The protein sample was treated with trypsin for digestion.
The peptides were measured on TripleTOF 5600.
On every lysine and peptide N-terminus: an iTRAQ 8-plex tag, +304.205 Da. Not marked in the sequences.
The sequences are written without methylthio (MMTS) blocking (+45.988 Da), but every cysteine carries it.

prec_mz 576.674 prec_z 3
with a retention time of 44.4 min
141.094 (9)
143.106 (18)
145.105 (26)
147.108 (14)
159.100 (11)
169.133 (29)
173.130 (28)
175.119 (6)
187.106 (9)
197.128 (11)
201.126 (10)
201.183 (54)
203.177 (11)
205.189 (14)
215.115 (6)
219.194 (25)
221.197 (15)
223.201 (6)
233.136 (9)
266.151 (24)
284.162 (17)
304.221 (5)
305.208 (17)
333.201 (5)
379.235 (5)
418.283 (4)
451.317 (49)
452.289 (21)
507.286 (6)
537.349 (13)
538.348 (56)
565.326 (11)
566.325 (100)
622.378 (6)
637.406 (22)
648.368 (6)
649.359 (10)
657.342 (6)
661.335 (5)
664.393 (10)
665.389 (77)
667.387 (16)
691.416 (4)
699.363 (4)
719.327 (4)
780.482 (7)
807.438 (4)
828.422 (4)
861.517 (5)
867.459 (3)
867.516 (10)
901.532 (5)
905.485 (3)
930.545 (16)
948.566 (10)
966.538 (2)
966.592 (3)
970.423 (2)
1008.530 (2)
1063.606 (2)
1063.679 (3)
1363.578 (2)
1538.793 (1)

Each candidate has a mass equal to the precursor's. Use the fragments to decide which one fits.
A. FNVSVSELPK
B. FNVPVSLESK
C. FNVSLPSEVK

Answer: B
Matching b and y ions: 4 for A, 10 for B and 4 for C.

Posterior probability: 0.99
Fragment assignments:
169.133	int. VP-CO
187.106	int. VS
197.128	int. VP
266.151	int. PVS-H2O
284.162	int. PVS
451.317	y1
452.289	b1
538.348	y2
566.325	b2
637.406	a3
648.368	b3-NH3
665.389	b3
667.387	y3
780.482	y4
861.517	b5
867.516	y5
930.545	b6-H2O
948.566	y6-H2O
966.592	y6